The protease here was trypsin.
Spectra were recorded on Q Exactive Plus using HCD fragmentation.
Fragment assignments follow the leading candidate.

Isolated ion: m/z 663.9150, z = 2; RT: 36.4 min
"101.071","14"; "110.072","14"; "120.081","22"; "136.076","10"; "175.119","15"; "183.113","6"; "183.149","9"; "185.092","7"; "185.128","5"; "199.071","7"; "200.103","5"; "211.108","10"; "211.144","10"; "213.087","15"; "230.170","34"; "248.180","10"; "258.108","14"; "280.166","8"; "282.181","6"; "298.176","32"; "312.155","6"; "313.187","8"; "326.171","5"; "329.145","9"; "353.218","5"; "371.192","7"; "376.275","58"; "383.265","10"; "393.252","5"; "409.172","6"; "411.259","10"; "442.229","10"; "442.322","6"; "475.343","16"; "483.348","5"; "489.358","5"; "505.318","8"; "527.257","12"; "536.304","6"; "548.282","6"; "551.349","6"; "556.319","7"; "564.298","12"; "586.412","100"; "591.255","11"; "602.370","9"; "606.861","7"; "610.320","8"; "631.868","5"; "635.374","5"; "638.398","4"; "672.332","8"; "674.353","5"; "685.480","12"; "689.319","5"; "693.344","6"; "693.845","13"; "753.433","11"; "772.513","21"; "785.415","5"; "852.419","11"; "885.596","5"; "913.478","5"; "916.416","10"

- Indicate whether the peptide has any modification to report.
  Yes. To report: a TMT 6/10/11-plex tag on K10.

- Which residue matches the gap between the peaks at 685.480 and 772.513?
  The gap amounts to 87.033; the matching residue is serine (S) at residue mass 87.032.

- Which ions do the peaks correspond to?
  376.28 y1 +K(+229.16) | 489.36 y2 +L | 586.41 y3 +P | 685.48 y4 +V | 772.51 y5 +S | 885.60 y6 +L | 185.13 b2 +LA | 313.19 b3 +Q | 442.23 b4 +E | 329.15 int. AQE | 371.19 int. QEL | 101.07 immonium Q | 230.17 intact tag

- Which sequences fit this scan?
  LAQELSVPLK(+229.16) (confidence 99%)

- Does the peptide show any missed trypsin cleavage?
  No missed cleavages.

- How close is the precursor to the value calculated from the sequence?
  Calculated m/z: 663.9133; error: +2.5 ppm.